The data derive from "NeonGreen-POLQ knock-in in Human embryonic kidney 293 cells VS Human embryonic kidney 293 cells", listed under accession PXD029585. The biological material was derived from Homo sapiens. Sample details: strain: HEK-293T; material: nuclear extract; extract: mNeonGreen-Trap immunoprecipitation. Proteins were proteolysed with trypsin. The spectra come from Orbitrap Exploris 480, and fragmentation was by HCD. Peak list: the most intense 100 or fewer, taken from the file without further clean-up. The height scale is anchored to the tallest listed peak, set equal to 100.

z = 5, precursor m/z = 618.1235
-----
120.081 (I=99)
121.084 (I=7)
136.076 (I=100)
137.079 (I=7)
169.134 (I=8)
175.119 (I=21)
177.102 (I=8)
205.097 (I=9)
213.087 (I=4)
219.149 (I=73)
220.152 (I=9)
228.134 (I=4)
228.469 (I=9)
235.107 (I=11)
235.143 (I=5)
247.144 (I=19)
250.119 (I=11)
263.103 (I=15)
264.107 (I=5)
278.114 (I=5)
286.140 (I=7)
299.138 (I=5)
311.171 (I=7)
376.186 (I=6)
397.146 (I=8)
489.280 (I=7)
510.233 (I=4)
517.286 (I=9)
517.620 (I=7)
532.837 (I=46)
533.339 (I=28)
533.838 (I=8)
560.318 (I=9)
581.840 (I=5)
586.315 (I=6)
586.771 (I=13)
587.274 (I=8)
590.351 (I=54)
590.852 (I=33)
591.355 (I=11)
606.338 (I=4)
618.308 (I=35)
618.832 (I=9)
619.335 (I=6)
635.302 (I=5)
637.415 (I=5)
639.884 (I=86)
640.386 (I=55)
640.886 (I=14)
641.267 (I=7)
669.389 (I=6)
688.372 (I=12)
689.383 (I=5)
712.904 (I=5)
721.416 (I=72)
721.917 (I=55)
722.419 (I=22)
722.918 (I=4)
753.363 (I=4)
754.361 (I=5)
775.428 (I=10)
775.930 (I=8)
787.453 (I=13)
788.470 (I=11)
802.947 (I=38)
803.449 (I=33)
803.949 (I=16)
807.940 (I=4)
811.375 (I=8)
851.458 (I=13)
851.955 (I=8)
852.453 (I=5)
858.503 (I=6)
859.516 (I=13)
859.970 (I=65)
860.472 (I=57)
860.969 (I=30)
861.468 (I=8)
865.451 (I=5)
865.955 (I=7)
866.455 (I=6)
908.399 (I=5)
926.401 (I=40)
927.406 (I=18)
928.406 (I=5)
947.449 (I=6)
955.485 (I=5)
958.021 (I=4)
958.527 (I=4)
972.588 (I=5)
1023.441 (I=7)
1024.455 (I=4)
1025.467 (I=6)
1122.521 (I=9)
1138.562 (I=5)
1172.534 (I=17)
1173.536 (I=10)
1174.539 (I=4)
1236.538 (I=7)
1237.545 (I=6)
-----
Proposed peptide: FVDGLMIHSGDPVNYYVDTAVRHVLLR (firm)
Chemical formula: C140H216N38O39S
Precursor mass error: +0.1 ppm
Share of listed intensity explained: 74%
Backbone bonds with an ion: 11 of 26
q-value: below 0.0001
Source protein: Small ribosomal subunit protein uS3 (RPS3, P23396)
Precursor neutral mass: 3085.581 Da
Order not fixed by the main ion series: F1-V2, D3-D11, T19-R22, H23-L26
Identified fragments: immonium Y 136.076, immonium F 120.081, y11++ 639.884, a2 219.149, y12++ 721.416, y14++ 859.970, y14++ isotope 860.472, y11++ isotope 640.386, y12++ isotope 721.917, y10++ 590.351, y9++ 532.837, y13++ 802.947, y13++ isotope 803.449, y10++ isotope 590.852, y14++ 2nd isotope 860.969, y9++ isotope 533.339, y12++ 2nd isotope 722.419, y1 175.119, b2 247.144, b11 1172.534, y13++ 2nd isotope 803.949, y11++ 2nd isotope 640.886, b11++ 586.771, y14-NH3++ 851.458, internal-NY-CO 250.119, y10++ 2nd isotope 591.355, b11 isotope 1173.536, a2 isotope 220.152, internal-HSGD 397.146, b11++ isotope 587.274, y9++ 2nd isotope 533.838, y14-NH3++ isotope 851.955, y14++ 3rd isotope 861.468, immonium Y isotope 137.079, internal-PVN 311.171, internal-DGL 286.140, immonium F isotope 121.084, y14-NH3++ 2nd isotope 852.453, y5 637.415, y10-NH3++ 581.840, y12-NH3++ 712.904, internal-NY 278.114, b12++ 635.302, y16++ 958.021, b11 2nd isotope 1174.539, y12++ 3rd isotope 722.918, y16++ isotope 958.527, internal-DP 213.087